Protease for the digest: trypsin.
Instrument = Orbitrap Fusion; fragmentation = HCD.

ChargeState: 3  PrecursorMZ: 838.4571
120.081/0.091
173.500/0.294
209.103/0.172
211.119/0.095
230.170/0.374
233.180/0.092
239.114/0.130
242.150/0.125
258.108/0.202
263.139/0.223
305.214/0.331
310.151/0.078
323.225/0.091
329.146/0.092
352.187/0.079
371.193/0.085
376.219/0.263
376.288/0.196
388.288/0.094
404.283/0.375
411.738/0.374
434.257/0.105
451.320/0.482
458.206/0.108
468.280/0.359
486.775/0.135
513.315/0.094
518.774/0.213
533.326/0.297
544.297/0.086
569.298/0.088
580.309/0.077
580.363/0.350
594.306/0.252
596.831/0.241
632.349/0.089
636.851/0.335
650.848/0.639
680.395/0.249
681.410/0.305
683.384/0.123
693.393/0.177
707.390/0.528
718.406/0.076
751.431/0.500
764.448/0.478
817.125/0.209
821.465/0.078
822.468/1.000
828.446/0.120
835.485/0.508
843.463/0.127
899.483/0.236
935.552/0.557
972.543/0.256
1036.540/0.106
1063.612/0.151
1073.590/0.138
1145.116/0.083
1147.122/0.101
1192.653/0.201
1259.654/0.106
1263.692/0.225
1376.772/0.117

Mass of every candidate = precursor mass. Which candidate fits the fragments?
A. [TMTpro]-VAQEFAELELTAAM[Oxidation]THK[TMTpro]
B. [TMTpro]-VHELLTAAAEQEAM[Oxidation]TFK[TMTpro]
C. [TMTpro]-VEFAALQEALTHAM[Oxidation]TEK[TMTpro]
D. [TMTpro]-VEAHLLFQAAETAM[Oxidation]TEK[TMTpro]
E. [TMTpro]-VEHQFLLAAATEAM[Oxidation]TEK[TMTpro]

C
How many b and y ions match? 4 for A, 2 for B, 19 for C, 8 for D and 8 for E.

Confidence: 99%
Fragment matches: 120.08 immonium F, 209.10 internal HA, 211.12 internal TH-28, 239.11 internal TH, 242.15 internal LQ, 258.11 internal QE, 305.21 whole tag, 310.15 internal THA, 329.15 internal QEA, 371.19 internal LQE, 376.29 a1, 404.28 b1, 451.32 y1, 486.78 y6-64(2+), 518.77 y6(2+), 533.33 b2, 569.30 y7(2+), 580.36 y2, 680.40 b3, 681.41 y3, 751.43 b4, 764.45 y4-64, 817.13 precursor-64(3+), 822.47 b5, 828.45 y4, 835.49 y5-64, 843.46 b13(2+), 899.48 y5, 935.55 b6, 972.54 y6-64, 1036.54 y6, 1063.61 b7, 1073.59 y7-64, 1192.65 b8, 1263.69 b9, 1376.77 b10